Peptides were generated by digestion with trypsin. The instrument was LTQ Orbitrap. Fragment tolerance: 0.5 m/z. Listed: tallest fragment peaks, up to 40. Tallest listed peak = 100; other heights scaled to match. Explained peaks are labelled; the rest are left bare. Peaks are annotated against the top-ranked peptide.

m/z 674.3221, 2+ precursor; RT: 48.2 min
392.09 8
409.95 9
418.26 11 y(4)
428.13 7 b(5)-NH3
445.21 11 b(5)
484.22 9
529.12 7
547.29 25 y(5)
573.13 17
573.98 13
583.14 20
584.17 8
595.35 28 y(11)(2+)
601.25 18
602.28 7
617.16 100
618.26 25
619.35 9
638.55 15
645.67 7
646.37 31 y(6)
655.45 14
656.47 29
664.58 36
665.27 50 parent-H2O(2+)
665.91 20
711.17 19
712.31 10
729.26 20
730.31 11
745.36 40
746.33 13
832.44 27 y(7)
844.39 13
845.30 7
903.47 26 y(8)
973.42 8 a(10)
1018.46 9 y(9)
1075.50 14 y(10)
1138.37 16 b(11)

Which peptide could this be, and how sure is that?
1) ASNGDAWVEAHGK(+6.02) (confidence 99%)

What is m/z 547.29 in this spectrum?
For m/z 547.29, the assignment is y(5): the last 5 residues (EAHGK), charge 1+.

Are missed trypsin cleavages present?
No missed sites.